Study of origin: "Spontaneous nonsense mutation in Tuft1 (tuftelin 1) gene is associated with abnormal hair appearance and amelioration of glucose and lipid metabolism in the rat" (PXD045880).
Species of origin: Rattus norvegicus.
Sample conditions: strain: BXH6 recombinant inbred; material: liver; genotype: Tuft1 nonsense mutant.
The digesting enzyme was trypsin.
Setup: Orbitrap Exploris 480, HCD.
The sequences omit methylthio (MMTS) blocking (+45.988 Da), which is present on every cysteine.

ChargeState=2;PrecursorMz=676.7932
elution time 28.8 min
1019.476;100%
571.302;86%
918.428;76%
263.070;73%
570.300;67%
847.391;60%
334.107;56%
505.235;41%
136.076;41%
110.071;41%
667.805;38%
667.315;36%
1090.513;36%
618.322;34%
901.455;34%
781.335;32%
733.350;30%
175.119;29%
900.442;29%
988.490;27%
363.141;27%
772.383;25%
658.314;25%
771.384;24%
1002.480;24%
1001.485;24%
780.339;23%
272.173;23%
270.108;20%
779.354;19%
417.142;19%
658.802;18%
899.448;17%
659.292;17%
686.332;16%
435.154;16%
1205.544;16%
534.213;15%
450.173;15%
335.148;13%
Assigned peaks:
1019.476: y9
918.428: y8
263.070: b2
847.391: y7
334.107: b3
505.235: y4
1090.513: y10
618.322: y5
733.350: y6
175.119: y1
270.108: b3-CH4SO
417.142: b4-H2O
435.154: b4
1205.544: y11
Call: M(ox)DATANDITNDR - confident
Modified residues: oxidation on M1; Formula: C51H85N17O24S; Calculated monoisotopic mass: 1351.5674 Da; Mass error: +3.3 ppm; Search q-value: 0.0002; Protein: Protein disulfide-isomerase A4 (Pdia4, P38659); Location: 581-592; Organism: Rattus norvegicus